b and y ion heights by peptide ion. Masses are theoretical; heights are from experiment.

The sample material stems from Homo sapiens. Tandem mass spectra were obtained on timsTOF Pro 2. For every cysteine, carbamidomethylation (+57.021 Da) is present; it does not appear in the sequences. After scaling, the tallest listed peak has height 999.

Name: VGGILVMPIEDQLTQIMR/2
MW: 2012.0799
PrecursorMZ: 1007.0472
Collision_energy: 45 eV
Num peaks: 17
327.203 843 b4
419.243 312 y3
440.287 999 b5
539.355 687 b6
547.302 843 y4
648.350 780 y5
670.396 812 b7
767.448 343 b8
889.492 375 y7
1124.602 156 b11
1133.562 219 y9
1246.646 343 y10
1343.699 593 y11
1365.745 265 b13
1474.739 562 y12
1573.808 187 y13
1686.892 390 y14

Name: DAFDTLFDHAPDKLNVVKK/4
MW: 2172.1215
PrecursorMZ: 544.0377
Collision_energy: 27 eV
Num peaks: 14
334.140 339 b3
473.345 237 y4
520.827 999 y9(2+)
556.345 356 y10(2+)
587.388 169 y5
624.875 322 y11(2+)
663.298 85 b6
682.388 220 y12(2+)
700.472 415 y6
755.922 406 y13(2+)
812.464 245 y14(2+)
920.502 593 y16(2+)
1040.646 466 y9
1248.742 186 y11

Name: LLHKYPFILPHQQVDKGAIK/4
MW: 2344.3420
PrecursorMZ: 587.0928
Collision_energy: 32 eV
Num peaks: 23
328.200 512 b5(2+)
331.234 341 y3
364.234 280 b3
376.726 134 b6(2+)
388.255 305 y4
450.261 731 b7(2+)
492.329 889 b4
493.785 122 y9(2+)
506.803 585 b8(2+)
516.350 999 y5
562.315 670 y10(2+)
563.345 146 b9(2+)
610.841 244 y11(2+)
655.393 621 b5
667.383 560 y12(2+)
730.446 171 y7
752.445 682 b6
858.504 487 y8
899.514 585 b7
986.563 707 y9
1012.598 573 b8
1123.622 317 y10
1220.675 268 y11

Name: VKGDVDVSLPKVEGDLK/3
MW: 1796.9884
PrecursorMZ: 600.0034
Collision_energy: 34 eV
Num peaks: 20
260.197 999 y2
285.192 268 b3
375.224 687 y3
400.219 384 b4
432.245 714 y4
443.256 410 y8(2+)
499.287 89 b5
499.798 348 y9(2+)
561.288 330 y5
592.848 321 y11(2+)
614.314 705 b6
650.361 223 y12(2+)
660.356 107 y6
713.383 455 b7
785.920 410 y15(2+)
788.451 116 y7
849.967 98 y16(2+)
885.504 518 y8
913.499 526 b9
1085.620 89 y10

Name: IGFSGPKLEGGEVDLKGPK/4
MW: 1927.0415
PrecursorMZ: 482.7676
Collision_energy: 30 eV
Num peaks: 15
301.187 922 y3
378.734 692 y7(2+)
429.282 500 y4
542.366 653 y5
621.340 756 y12(2+)
636.335 128 b13(2+)
657.393 999 y6
687.382 333 b7
733.914 833 y14(2+)
756.461 448 y7
891.475 435 b18(2+)
942.525 679 y9
999.547 154 y10
1128.589 256 y11
1241.674 692 y12

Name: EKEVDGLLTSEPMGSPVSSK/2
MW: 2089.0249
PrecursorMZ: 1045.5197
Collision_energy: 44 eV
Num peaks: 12
321.177 396 y3
486.256 844 b4
517.298 758 y5
601.283 431 b5
661.352 207 y7
884.472 190 b8
889.445 689 y9
985.520 947 b9
1018.487 603 y10
1201.595 362 b11
1206.567 999 y12
1319.651 396 y13